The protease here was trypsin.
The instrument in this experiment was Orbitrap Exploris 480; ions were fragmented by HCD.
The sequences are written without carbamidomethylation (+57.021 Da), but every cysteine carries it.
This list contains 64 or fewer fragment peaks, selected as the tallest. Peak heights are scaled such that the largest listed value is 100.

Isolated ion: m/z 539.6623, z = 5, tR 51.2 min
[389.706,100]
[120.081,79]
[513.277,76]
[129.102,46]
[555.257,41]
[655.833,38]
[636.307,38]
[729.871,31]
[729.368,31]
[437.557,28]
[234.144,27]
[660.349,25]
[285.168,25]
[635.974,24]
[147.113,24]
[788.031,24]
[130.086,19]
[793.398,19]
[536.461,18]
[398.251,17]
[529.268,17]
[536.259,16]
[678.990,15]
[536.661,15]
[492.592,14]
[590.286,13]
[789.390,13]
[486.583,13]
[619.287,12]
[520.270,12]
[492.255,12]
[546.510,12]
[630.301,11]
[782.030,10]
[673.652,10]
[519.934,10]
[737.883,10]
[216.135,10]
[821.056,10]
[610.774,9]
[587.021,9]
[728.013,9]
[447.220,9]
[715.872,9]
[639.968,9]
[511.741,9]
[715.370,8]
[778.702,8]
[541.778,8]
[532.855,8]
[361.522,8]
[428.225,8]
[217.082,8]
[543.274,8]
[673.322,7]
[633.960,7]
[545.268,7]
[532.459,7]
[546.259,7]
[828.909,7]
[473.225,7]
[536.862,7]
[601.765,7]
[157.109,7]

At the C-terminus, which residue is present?
K, lysine.

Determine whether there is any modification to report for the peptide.
The answer is no.

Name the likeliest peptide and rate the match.
RQLDFEHRVEFQSEDSRDSVSK - almost certain

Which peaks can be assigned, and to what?
m/z 147.113: y1
m/z 234.144: y2
m/z 389.706: y7 2+
m/z 447.220: y8 2+
m/z 511.741: y9 2+
m/z 555.257: y10 2+
m/z 619.287: y11 2+
m/z 590.286: y15 3+
m/z 635.974: y16 3+
m/z 678.990: y17 3+
m/z 728.013: y18 3+
m/z 285.168: b2
m/z 398.251: b3
m/z 513.277: b4
m/z 660.349: b5
m/z 789.390: b6
m/z 541.778: b8 2+
m/z 361.522: b8 3+
m/z 655.833: b10 2+
m/z 437.557: b10 3+
m/z 729.368: b11 2+
m/z 486.583: b11 3+
m/z 793.398: b12 2+
m/z 529.268: b12 3+
m/z 788.031: b19 3+
m/z 821.056: b20 3+
m/z 129.102: y1-H2O
m/z 130.086: y1-NH3
m/z 216.135: y2-H2O
m/z 610.774: y11-NH3 2+
m/z 536.259: prec-NH3 5+
m/z 217.082: int SE
m/z 120.081: imm F
m/z 536.461: prec-NH3 5+ M+1
m/z 536.661: prec-NH3 5+ M+2
m/z 536.862: prec-NH3 5+ M+3
m/z 636.307: y16 3+ M+1
m/z 729.871: b11 2+ M+1